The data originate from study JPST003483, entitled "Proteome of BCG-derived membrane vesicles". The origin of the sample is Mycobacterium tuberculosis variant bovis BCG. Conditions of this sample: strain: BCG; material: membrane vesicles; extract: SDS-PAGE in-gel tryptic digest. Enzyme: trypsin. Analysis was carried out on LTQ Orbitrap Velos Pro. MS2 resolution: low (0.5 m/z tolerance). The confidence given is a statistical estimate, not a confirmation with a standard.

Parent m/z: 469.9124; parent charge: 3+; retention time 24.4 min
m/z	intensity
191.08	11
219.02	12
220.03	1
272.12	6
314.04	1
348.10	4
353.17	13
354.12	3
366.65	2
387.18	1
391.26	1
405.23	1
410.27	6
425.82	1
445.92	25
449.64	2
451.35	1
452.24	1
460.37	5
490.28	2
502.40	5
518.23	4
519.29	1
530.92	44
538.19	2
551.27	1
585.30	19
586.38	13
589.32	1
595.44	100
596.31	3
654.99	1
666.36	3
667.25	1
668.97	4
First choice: AFEGIASGDGTVKR
Estimated confidence: high
Next best: none found
Modifications: none
Precursor error: -0.0 ppm
Bonds covered: 7 of 13
Organism: Mycobacterium tuberculosis
Observed mass: 1406.715 Da
Order taken from the database: G8-R14
What each peak is:
366.65,y_7^2
410.27,y_8^2
445.92,y_9^2
502.40,y_10^2
530.92,y_11^2
595.44,y_12^2
668.97,y_13^2
219.02,b_2
348.10,b_3
518.23,b_5
191.08,a_2
490.28,a_5
519.29,b_5 iso1